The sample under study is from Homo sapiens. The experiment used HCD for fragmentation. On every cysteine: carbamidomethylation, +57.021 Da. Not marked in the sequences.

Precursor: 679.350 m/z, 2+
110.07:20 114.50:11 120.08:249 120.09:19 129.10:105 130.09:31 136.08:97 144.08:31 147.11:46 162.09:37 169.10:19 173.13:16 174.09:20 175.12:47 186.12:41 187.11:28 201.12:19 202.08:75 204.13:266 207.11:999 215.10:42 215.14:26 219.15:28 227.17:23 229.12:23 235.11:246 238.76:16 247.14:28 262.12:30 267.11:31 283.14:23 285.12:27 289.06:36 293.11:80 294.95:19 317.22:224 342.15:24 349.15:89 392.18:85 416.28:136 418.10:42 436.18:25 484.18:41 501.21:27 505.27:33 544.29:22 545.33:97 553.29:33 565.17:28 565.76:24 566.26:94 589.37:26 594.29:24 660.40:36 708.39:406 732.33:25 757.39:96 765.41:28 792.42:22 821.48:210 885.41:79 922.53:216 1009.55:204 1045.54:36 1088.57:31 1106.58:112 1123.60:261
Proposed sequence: SFNSTIYEVIGK
Chance of being right: 0.99
Close rivals: -
Modifications: none
Molecular formula: C62H96N14O20
Monoisotopic mass: 1356.6925 Da
Explained intensity: 78%
Cleavages seen: 10 of 11
From protein: Natural killer cell receptor 2B4 (CD244, Q9BZW8)
Residues: 336-347
Species: Homo sapiens
Observed mass: 1356.685 Da
Stretches of unproven order: S1-F2
Ion assignments: 147.11 y1 +K; 204.13 y2 +G; 317.22 y3 +I; 416.28 y4 +V; 545.33 y5 +E; 708.39 y6 +Y; 821.48 y7 +I; 922.53 y8 +T; 1009.55 y9 +S; 1123.60 y10 +N; 235.11 b2 +SF; 349.15 b3 +N; 436.18 b4 +S; 129.10 y1-H2O; 130.09 y1-NH3; 186.12 y2-H2O; 187.11 y2-NH3; 1106.58 y10-NH3; 553.29 y10-H2O 2+; 207.11 a2; 174.09 internal-NS-CO; 201.12 internal-EV-CO; 202.08 internal-NS; 215.14 internal-TI; 229.12 internal-EV; 262.12 internal-FN; 293.11 internal-YE; 505.27 internal-IYEV; 120.08 immonium F; 136.08 immonium Y